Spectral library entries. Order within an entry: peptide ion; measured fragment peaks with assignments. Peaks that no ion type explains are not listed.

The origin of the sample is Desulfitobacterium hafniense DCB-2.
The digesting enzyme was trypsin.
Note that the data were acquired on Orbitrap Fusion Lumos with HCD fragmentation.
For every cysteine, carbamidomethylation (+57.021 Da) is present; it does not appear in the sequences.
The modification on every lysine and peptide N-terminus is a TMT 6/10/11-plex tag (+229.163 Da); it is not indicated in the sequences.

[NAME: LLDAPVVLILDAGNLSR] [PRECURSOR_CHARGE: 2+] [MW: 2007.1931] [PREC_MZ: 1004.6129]
# m/e|Relative|annotation
175.120|13.16|y1
197.130|5.18|internal PV
230.172|49.88|intact tag
243.110|5.20|internal AGN
262.152|4.61|y2
296.199|9.64|internal PVV
315.262|23.80|a1
343.257|40.55|b1
409.284|7.79|internal PVVL
428.347|4.86|a2
456.342|17.27|b2
472.254|5.10|y4-NH3
522.368|5.61|internal PVVLI
546.303|4.25|y5
571.370|100.00|b3
599.329|4.80|y6-H2O
617.341|88.96|y6
642.407|24.58|b4
732.368|8.39|y7
739.460|7.62|b5
810.535|5.22|a6
838.529|20.70|b6
845.452|5.27|y8
937.598|21.98|b7
958.537|8.21|y9
1050.683|18.05|b8
1071.622|14.12|y10
1163.766|5.62|b9
1170.691|8.40|y11
1269.760|4.50|y12
1366.813|36.99|y13
1391.879|3.99|b11
1437.850|51.12|y14
1552.878|15.17|y15
1665.963|8.63|y16
Confidence: very strong